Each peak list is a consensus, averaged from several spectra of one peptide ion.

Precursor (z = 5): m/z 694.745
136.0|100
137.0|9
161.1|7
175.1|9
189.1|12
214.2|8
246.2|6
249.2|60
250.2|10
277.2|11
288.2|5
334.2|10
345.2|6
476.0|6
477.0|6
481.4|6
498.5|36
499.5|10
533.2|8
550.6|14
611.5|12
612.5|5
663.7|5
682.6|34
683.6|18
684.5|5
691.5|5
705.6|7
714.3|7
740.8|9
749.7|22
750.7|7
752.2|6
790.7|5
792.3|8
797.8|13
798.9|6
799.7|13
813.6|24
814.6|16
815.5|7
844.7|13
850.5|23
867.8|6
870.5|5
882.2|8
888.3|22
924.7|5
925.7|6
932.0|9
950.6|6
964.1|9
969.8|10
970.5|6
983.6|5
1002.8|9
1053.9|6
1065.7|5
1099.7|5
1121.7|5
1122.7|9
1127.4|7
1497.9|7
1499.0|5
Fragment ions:
136.0	Y immonium
175.1	y1
249.2	a2
277.2	b2
288.2	y2
334.2	b3
476.0	y8++
481.4	y4-NH3
498.5	y4
499.5	y4 isotope
533.2	y15+++ or y9++
611.5	y5
612.5	y5 isotope
663.7	y12++
682.6	y6
683.6	y6 isotope
749.7	y14++
792.3	b7-NH3
797.8	y21+++
813.6	y7
814.6	y7 isotope
850.5	y23+++
867.8	y16++
888.3	y24+++
924.7	y17++
950.6	y8
969.8	y26+++
1002.8	y27+++
1053.9	y19++
1121.7	y10
1127.4	y20++
1497.9	y14
1499.0	y14 isotope
Call: YLGMVNMIGTHFEENHVATGFGNHMAIPILR (99%)
Matched intensity: 69%; Backbone bonds with an ion: 21 of 30; Residues the ladder does not order: Y1-L2, N6-M7, G9-T10, H16-V17, A18-T19, G20-F21, G22-N23, P28-I29

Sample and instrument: Sample origin: Zea mays. Precursor fragmentation: HCD. MS2 resolution: low (0.5 m/z tolerance).